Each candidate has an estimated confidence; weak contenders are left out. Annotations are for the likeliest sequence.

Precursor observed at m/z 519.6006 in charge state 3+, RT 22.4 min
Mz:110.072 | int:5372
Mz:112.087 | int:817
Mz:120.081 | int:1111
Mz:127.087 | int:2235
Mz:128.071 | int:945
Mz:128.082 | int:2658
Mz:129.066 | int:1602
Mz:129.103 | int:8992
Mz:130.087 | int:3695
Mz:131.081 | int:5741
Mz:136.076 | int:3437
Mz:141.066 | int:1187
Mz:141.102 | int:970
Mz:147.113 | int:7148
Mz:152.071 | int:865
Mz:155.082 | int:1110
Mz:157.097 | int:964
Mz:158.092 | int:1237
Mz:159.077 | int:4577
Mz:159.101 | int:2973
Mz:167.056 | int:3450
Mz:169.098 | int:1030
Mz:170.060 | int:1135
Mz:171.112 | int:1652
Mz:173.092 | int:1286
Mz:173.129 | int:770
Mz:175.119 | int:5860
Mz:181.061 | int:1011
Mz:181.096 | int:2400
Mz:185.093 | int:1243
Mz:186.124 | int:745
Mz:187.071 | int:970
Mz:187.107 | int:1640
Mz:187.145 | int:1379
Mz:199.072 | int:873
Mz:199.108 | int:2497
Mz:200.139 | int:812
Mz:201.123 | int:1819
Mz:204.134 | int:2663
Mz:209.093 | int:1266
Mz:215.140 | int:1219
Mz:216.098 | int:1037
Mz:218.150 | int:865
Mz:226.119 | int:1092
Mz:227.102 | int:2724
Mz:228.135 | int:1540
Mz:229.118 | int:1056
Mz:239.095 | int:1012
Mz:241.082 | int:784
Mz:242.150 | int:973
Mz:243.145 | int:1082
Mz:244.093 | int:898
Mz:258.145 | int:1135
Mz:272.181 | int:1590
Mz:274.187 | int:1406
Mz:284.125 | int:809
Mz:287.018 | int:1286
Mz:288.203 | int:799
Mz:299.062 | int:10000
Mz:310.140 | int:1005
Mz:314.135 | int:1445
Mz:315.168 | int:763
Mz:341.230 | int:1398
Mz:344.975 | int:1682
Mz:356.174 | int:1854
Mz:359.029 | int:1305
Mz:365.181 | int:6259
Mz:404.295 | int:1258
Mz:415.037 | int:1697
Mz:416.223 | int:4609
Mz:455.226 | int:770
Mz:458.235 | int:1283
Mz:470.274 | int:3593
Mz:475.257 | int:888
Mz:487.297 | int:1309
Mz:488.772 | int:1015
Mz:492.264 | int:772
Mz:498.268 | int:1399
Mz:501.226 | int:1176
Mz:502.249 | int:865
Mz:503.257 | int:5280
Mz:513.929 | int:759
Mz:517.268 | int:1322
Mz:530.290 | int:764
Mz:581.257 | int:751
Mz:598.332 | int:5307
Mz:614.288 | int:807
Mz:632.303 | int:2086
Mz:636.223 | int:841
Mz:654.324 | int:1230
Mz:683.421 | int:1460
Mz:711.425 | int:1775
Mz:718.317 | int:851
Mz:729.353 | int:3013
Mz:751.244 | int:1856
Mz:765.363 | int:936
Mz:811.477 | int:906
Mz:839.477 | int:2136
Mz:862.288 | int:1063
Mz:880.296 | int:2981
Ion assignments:
| m/z | ion |
|---|---|
| 110.072 | H immonium |
| 112.087 | R-NH3 immonium |
| 129.103 | y1-H2O |
| 130.087 | y1-NH3 |
| 147.113 | y1 |
| 186.124 | y2-H2O |
| 187.107 | y2-NH3 |
| 204.134 | y2 |
| 315.168 | y3-H2O |
| 341.230 | b3 |
| 470.274 | b4 |
| 488.772 | b8 2+ |
| 498.268 | precursor-CH4SO 3+ |
| 513.929 | precursor-NH3 3+ |
| 530.290 | b9-H2O 2+ |
| 581.257 | y5 |
| 598.332 | b5 |
| 654.324 | y6-CH4SO |
| 683.421 | a6 |
| 711.425 | b6 |
| 718.317 | y6 |
| 811.477 | a7 |
| 839.477 | b7 |
ID: RAIEQIQHTM[Oxidation]EGK
Match probability: 99%
Modified residues: oxidation on M10
Mass error: +1.5 ppm
Cleavages seen: 8 of 12
Protein: Myosin-11 (nmy-1, Q20641)
Position in protein: 1180-1192
Taxon: Caenorhabditis elegans
Precursor neutral mass: 1555.780 Da
Order not fixed by the main ion series: R1-I3, T9-E11

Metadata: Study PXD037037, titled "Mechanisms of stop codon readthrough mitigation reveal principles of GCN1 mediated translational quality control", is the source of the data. Species listed for the study: Caenorhabditis elegans and Homo sapiens. Digestion: trypsin. Setup: Q Exactive HF, HCD.